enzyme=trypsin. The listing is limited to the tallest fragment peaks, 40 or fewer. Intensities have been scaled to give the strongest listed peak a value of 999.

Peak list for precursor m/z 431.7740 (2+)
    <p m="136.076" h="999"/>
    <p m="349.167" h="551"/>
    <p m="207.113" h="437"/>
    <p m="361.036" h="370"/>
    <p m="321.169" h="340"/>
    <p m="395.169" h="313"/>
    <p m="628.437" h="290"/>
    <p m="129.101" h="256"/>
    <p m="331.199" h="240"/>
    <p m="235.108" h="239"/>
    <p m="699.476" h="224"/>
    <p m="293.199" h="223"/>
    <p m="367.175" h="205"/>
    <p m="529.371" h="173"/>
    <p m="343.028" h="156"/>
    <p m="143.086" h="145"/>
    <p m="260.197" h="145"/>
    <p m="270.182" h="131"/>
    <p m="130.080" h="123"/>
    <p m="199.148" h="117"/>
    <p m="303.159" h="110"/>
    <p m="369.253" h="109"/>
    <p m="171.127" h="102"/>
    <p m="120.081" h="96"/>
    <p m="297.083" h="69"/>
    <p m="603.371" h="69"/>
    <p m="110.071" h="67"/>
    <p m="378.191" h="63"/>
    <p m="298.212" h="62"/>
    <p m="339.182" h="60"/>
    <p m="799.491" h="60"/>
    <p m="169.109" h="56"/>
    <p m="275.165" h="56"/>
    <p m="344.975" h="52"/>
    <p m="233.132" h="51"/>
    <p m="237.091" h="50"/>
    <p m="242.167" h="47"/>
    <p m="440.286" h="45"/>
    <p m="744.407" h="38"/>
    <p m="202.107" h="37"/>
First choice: YAVVVALK, 98%
Modified residues: none; Precursor error: +1.2 ppm; Explained intensity: 42%; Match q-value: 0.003; Neutral mass: 861.533 Da; Residues whose order the peaks leave open: V4-A6, L7-K8
Annotation: 129.101 -> y1-H2O, 136.076 -> immonium Y, 207.113 -> a2, 235.108 -> b2, 260.197 -> y2, 270.182 -> int. AVV, 298.212 -> int. VVV, 529.371 -> y5, 628.437 -> y6, 699.476 -> y7